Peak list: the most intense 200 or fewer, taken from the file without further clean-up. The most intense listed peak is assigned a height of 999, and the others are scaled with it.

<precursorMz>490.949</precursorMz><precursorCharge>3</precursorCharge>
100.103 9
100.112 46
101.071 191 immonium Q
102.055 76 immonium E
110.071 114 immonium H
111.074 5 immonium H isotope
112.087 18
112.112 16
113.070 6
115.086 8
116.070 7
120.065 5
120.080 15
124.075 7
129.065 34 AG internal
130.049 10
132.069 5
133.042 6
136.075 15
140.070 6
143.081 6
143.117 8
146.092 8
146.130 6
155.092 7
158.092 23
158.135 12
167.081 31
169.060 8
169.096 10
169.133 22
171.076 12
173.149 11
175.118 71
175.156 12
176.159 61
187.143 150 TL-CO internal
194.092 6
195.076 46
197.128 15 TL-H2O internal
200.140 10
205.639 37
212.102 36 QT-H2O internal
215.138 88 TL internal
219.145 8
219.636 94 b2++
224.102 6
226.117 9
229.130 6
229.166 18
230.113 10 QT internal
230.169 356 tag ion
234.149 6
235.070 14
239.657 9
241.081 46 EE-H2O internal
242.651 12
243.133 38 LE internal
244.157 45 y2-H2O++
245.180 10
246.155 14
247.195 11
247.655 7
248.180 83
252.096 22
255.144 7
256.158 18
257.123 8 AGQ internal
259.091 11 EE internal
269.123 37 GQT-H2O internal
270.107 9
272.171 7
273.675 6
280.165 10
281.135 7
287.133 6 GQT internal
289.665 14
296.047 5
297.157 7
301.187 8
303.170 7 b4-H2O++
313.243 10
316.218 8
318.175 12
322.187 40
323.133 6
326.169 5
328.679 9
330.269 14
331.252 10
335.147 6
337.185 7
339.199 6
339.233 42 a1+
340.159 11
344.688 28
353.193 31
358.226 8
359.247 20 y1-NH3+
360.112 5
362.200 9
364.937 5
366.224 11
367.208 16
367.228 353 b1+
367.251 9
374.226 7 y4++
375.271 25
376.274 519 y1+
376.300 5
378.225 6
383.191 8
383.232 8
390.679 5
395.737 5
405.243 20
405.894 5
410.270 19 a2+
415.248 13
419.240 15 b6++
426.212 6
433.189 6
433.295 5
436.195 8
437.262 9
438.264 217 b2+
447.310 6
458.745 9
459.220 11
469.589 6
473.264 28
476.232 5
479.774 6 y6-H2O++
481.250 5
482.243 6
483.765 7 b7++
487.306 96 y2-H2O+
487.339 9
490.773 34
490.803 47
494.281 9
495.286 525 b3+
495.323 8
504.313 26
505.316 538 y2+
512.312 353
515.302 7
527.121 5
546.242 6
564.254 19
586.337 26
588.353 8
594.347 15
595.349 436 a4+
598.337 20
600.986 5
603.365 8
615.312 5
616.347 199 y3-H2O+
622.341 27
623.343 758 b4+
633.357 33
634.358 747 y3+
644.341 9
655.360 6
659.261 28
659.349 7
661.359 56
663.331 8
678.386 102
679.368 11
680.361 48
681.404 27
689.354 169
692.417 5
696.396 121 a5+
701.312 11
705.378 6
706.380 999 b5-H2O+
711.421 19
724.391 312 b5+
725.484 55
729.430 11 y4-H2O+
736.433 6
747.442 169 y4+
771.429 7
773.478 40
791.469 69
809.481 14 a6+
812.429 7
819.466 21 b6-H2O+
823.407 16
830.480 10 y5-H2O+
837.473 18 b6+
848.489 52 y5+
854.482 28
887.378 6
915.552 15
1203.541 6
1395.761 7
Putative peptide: (+229.16)-HAGQTLEEK(+229.16)
Confidence in the match: almost certain, 99%
Also possible: none found
Calculated mass: 1469.8244 Da | Source protein: Peptidyl-prolyl cis-trans isomerase E (NEMVEDRAFT_v1g168774, A7SBW4) | Protein's organism: Nematostella vectensis

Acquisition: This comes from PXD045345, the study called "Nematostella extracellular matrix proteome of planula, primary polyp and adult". Species of origin: Nematostella vectensis. Sample conditions: material: decellularized mesoglea (extracellular matrix). The digestion used trypsin. For these measurements the instrument was Q Exactive.